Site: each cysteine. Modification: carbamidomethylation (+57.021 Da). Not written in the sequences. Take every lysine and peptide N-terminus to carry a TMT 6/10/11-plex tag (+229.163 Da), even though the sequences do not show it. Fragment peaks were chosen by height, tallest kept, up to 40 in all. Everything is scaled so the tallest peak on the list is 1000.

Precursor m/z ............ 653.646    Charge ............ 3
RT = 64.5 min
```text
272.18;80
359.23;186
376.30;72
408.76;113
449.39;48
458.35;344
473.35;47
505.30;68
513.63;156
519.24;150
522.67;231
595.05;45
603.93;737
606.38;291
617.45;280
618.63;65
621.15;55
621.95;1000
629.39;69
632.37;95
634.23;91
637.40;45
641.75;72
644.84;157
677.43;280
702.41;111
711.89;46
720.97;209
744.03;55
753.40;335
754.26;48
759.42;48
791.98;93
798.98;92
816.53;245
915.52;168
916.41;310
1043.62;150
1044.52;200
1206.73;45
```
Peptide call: NDGSVGGVQYFSCSPR (confidence 99%)
Chemical formula: C80[13C]4H128N23[15N]O28S
Calculated monoisotopic mass: 1957.9155 Da
Assigned peaks: y2 at 272.18 | y3 at 359.23 | b7^2 at 408.76 | b8-18^2 at 449.39 | b8^2 at 458.35 | y4 at 519.24 | y8^2 or b9^2 at 522.67 | b10-18^2 at 595.05 | b10^2 at 603.93 | y5 at 606.38 | y11^2 at 629.39 | b11^2 at 677.43 | b5 at 702.41 | b12-18^2 at 711.89 | b12^2 at 720.97 | y6 at 753.40 | y6 iso1 at 754.26 | b6 at 759.42 | b13-18^2 at 791.98 | b7 at 816.53 | b8 at 915.52 | y7 at 916.41 | b9 at 1043.62 | y8 at 1044.52 | b10 at 1206.73

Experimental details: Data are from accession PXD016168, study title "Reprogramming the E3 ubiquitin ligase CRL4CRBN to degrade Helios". The sample was taken from Homo sapiens. Proteins were cut into peptides with trypsin. Fragmentation: CID; instrument: Orbitrap Fusion Lumos. Fragment m/z values are accurate only to about 0.5.